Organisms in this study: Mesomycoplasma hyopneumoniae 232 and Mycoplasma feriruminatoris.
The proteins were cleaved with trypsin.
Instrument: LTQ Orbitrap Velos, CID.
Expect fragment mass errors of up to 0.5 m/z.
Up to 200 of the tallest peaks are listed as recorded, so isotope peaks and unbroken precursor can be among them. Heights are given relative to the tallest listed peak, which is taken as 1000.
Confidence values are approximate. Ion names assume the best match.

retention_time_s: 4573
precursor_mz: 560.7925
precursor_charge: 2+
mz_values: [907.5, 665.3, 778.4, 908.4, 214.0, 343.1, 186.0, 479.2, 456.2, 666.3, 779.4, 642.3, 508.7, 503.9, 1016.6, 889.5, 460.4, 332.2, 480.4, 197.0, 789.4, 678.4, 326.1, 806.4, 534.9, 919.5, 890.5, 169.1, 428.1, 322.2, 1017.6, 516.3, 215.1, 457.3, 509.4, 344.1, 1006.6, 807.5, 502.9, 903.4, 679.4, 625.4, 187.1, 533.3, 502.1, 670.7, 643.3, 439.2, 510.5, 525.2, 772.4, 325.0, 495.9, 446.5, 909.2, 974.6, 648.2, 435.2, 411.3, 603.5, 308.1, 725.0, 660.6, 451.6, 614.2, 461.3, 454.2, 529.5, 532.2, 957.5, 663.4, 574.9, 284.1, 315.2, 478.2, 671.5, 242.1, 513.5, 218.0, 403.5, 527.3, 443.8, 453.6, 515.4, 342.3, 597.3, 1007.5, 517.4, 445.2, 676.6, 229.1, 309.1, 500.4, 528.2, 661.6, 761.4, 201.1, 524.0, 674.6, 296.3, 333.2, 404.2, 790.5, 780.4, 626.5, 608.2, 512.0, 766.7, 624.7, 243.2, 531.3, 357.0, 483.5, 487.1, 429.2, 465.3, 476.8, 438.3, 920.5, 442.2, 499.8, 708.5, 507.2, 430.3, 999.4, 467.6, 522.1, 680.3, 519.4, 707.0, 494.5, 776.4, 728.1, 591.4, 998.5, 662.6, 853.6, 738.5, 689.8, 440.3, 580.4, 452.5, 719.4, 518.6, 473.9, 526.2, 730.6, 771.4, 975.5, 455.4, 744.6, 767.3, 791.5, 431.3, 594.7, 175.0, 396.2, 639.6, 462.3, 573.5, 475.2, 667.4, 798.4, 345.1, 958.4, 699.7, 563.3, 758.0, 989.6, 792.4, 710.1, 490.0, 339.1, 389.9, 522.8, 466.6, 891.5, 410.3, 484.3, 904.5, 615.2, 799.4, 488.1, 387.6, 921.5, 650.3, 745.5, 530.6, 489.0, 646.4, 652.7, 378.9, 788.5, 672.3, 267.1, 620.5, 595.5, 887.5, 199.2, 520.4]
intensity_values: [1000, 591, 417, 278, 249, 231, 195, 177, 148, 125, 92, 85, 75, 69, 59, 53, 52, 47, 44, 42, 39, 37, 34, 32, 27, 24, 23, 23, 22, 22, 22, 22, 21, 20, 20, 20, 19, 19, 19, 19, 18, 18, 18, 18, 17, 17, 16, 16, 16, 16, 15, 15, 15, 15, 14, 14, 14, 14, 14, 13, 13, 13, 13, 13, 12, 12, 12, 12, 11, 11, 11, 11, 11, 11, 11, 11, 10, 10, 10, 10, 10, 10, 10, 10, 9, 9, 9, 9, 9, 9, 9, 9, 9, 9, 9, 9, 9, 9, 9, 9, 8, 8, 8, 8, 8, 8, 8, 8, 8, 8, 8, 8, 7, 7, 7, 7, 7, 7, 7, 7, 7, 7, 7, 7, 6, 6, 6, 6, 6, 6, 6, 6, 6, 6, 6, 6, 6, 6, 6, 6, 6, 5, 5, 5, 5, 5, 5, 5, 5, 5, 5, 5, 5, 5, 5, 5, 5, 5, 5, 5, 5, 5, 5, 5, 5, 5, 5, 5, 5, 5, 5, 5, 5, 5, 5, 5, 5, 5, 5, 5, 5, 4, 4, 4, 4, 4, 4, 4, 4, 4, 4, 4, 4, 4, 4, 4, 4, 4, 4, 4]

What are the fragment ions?
mz,ion
332.2,y3+ +NAK
479.2,y4+ +F
665.3,y5+ +W
778.4,y6+ +I
907.5,y7+ +E
503.9,y8++ +V
214.0,b2+ +NV
343.1,b3+ +E
456.2,b4+ +I
642.3,b5+ +W
789.4,b6+ +F
889.5,y7-H2O+
197.0,b2-NH3+
326.1,b3-NH3+
186.0,a2+
457.3,b4+ isotope
480.4,y4+ isotope
643.3,b5+ isotope
666.3,y5+ isotope
779.4,y6+ isotope
790.5,b6+ isotope
890.5,y7-H2O+ isotope
908.4,y7+ isotope

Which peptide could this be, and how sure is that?
NVEIWFNAK - high

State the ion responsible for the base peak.
mz=907.5; ion=y7+; description=the last 7 residues (EIWFNAK), charge 1+